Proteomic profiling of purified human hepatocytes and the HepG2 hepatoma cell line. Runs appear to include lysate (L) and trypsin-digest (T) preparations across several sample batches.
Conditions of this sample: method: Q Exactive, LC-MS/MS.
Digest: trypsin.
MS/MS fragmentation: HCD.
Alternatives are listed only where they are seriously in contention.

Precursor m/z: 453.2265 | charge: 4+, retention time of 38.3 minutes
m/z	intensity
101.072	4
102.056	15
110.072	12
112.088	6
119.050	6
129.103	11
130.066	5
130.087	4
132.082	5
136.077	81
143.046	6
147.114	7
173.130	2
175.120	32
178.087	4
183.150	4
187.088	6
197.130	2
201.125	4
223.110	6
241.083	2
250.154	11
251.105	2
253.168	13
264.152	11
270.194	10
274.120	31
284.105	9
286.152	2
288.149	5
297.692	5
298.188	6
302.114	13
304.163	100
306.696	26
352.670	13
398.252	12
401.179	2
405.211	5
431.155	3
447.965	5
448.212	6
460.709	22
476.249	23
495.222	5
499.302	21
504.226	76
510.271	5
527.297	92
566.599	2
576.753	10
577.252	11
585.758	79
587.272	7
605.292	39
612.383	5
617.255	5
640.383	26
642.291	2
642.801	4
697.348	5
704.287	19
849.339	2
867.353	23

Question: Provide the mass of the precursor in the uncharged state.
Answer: M = (m/z − 1.00728) × 4 = 1808.877 Da.

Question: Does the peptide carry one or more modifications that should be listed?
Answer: None.

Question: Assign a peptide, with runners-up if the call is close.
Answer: LRQEIYSSEERDER
Conf.: very high, 99%

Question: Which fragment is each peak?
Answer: 304.163 [y2], 527.297 [b4], 136.077 [immonium Y], 585.758 [y9++], 504.226 [y8++], 175.120 [y1], 640.383 [b5], 460.709 [y7++], 499.302 [a4], 102.056 [immonium E], 352.670 [y5++], 253.168 [b2-NH3], 398.252 [b3], 577.252 [y9-H2O++ 13C], 264.152 [b4++], 576.753 [y9-H2O++], 270.194 [b2], 223.110 [int. YS-CO], 112.088 [immonium R-NH3], 288.149 [y4++], 510.271 [b4-NH3], 495.222 [y8-H2O++], 612.383 [a5], 101.072 [immonium Q], 251.105 [int. YS], 286.152 [y2-H2O], 401.179 [y3-H2O]